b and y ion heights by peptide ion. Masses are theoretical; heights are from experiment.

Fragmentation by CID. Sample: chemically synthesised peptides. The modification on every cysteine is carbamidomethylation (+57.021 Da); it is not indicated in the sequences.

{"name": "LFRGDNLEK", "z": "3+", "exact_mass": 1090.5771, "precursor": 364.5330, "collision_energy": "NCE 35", "MZ": [138.581, 147.113, 195.123, 209.134, 237.645, 252.145, 261.160, 276.155, 295.158, 309.658, 338.169, 352.180, 389.239, 408.722, 416.220, 417.261, 473.243, 474.282, 489.754, 503.282, 589.309, 618.309, 675.331, 703.352, 816.436, 831.432], "rel": [0.1, 2.0, 0.7, 0.6, 0.1, 0.5, 1.7, 3.1, 3.6, 0.2, 0.5, 1.2, 3.9, 1.6, 14.4, 8.1, 1.4, 0.7, 100.0, 3.0, 1.1, 0.1, 0.4, 2.0, 0.8, 0.1], "label": ["y2++", "y1", "y3++", "b3++", "b4++", "y4++", "b2", "y2", "b5++", "y5++", "y6++", "b6++", "y3", "b7++", "y7++", "b3", "b8++", "b4", "y8++", "y4", "b5", "y5", "y6", "b6", "b7", "y7"]}

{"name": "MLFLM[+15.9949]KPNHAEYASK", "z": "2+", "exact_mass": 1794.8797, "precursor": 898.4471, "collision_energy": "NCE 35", "MZ": [305.182, 392.200, 403.196, 439.237, 460.217, 468.245, 496.259, 505.284, 597.288, 600.307, 646.309, 652.320, 664.828, 668.325, 702.851, 746.360, 776.385, 780.415, 781.878, 805.384, 825.394, 877.467, 919.427, 991.510, 1016.480, 1128.569, 1144.575, 1199.606, 1291.610, 1328.649, 1404.694, 1491.712, 1551.762, 1562.749, 1649.781], "rel": [1.7, 16.3, 2.2, 2.8, 3.8, 13.6, 3.3, 5.6, 5.9, 3.3, 6.4, 13.1, 4.7, 8.8, 9.8, 5.0, 19.4, 11.1, 16.9, 9.6, 17.6, 13.1, 4.4, 3.7, 100.0, 2.6, 25.8, 4.1, 12.8, 12.0, 2.2, 6.7, 3.1, 5.0, 2.2], "label": ["y3", "b3", "y7++", "b7++", "y8++", "y4", "b8++", "b4", "y5", "b10++", "y11++", "b5", "b11++", "y6", "y12++", "b12++", "y13++", "b6", "b13++", "y7", "b14++", "b7", "y8", "b8", "y9", "b9", "y10", "b10", "y11", "b11", "y12", "b12", "y13", "b13", "b14"]}

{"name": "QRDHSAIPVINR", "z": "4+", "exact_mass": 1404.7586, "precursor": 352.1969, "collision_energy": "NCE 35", "MZ": [143.087, 145.085, 175.119, 201.627, 232.446, 251.161, 269.130, 270.140, 285.167, 289.162, 299.687, 302.491, 312.646, 335.514, 336.198, 373.209, 374.540, 391.748, 400.194, 402.246, 404.707, 411.223, 426.574, 435.264, 453.233, 501.314, 502.767, 537.253, 559.309, 561.307, 598.367, 616.331, 624.285, 695.322, 808.406], "rel": [1.0, 0.2, 2.9, 16.9, 0.4, 0.8, 1.2, 0.7, 0.7, 28.8, 5.2, 44.7, 1.5, 10.3, 2.4, 5.9, 0.7, 1.5, 0.5, 79.2, 100.0, 1.2, 3.6, 10.3, 86.4, 3.4, 91.8, 0.2, 1.2, 0.1, 0.4, 0.2, 0.7, 0.2, 0.2], "label": ["b2++", "y2++", "y1", "y3++", "b6+++", "y4++", "b4++", "b7+++", "b2", "y2", "y5++", "b8+++", "b5++", "b9+++", "y9+++", "b10+++", "y10+++", "y7++", "b3", "y3", "b7++", "b11+++", "y11+++", "y8++", "b8++", "y4", "b9++", "b4", "b10++", "y10++", "y5", "b11++", "b5", "b6", "b7"]}